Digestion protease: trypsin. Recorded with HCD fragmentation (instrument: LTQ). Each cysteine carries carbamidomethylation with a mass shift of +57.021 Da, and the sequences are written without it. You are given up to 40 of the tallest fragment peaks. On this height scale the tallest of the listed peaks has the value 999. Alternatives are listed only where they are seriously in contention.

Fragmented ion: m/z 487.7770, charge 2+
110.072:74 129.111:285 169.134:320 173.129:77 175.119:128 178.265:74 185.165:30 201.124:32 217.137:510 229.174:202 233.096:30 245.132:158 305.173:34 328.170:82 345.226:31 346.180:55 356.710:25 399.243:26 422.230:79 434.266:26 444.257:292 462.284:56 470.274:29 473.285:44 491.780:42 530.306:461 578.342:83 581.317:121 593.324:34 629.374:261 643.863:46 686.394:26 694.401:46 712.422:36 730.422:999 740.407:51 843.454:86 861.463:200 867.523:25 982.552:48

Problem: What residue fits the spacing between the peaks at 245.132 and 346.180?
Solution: For a gap of 101.048, the match is threonine (T), with residue mass 101.048.

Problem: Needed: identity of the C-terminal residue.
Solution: Arginine, i.e. R.

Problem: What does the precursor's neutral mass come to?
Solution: Take the m/z, subtract 1.00728, multiply what remains by 2, and you get 973.539 Da.

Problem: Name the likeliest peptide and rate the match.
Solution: IMTVGQAVR (high)

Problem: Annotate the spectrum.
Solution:
TV-28 internal: 173.129
y1: 175.119
TV internal: 201.124
a2: 217.137
MT internal: 233.096
b2: 245.132
b3-18: 328.170
y3: 345.226
b3: 346.180
y7-18^2: 356.710
y8-18^2: 422.230
y4: 473.285
y5: 530.306
y6: 629.374
y7: 730.422
y8-18: 843.454
y8: 861.463

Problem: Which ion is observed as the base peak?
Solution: The signal at m/z 730.422 corresponds to y7, namely the last 7 residues (TVGQAVR), charge 1+.

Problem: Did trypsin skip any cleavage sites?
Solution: Zero.

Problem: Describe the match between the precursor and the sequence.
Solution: A theoretical m/z of 487.7762 puts the error at +1.6 ppm.

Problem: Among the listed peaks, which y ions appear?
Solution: y1, y3, y4, y5, y6, y7 and y8.